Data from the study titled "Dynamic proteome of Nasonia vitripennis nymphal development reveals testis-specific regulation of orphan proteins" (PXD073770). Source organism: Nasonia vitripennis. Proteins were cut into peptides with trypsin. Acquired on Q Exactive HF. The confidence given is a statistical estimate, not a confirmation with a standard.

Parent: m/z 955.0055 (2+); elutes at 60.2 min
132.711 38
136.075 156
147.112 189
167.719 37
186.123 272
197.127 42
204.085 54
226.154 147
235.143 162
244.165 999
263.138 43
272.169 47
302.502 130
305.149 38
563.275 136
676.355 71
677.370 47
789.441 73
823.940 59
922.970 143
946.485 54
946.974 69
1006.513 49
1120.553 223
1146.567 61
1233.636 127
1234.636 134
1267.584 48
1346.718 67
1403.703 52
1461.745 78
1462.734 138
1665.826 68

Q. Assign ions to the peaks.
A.
147.112: y1
244.165: y2
1006.513: y9
1120.553: y10
1233.636: y11
1346.718: y12
1461.745: y13
823.940: y15++
263.138: b2
563.275: b5
676.355: b6
789.441: b7
1146.567: b10
1665.826: b15
226.154: y2-H2O
235.143: a2
946.485: precursor-NH3++
186.123: int. GK
197.127: int. VP
136.075: immonium Y
1234.636: y11 isotope

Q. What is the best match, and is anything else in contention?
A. VYGKDLLNNEAFTTVPK
ID confidence: 0.99

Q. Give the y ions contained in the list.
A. y1, y2, y9, y10, y11, y12, y13 and y15.

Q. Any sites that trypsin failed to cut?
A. Yes, 1; the enzyme did not cut after K4.

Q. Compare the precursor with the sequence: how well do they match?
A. Theoretical m/z = 955.0069, thus error = -1.5 ppm.

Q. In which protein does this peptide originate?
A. Uncharacterized protein (A0A7M7TCT7), residues 373 to 389.